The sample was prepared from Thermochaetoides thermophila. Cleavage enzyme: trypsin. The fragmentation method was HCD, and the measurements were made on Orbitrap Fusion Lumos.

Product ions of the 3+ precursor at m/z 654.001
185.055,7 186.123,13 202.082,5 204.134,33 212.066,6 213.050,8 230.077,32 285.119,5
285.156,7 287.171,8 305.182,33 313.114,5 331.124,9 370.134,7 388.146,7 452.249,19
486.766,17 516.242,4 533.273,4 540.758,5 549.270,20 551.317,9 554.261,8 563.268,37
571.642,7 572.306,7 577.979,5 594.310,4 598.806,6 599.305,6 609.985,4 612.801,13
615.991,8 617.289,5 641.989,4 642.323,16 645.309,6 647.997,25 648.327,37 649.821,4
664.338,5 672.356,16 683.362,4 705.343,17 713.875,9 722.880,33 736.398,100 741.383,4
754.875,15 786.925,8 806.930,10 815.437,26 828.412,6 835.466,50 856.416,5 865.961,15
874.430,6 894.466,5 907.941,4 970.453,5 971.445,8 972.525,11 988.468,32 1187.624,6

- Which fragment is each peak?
  186.123: y2-H2O; 202.082: a2; 204.134: y2; 212.066: b2-H2O; 213.050: b2-NH3; 230.077: b2; 285.156: internal VGQ; 287.171: y3-H2O; 305.182: y3; 313.114: b3-H2O; 331.124: b3; 370.134: b4-H2O; 388.146: b4; 452.249: y4; 486.766: y9++; 516.242: b5; 551.317: y5; 554.261: b11-H2O++; 563.268: b11++; 594.310: y11++; 612.801: b12++; 617.289: b6; 647.997: p-H2O+++; 648.327: p-NH3+++; 672.356: y13++; 705.343: b14++; 713.875: y14-H2O++; 722.880: y14++; 736.398: y7; 754.875: b15++; 786.925: y15++; 806.930: y16-NH3++; 815.437: y16++; 828.412: b16++; 835.466: y8; 856.416: b9-H2O; 865.961: y17++; 874.430: b9; 970.453: b10-H2O; 971.445: b10-NH3; 972.525: y9; 988.468: b10; 1187.624: y11

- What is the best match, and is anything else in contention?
  DNTGKTGVTNHVGQVFTGK [99%]

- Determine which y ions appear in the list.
  y2, y3, y4, y5, y7, y8, y9, y11, y13, y14, y15, y16 and y17.

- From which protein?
  Cholesterol oxidase (CTHT_0027980, G0S7F7, Chaetomium thermophilum), residues 622 to 640.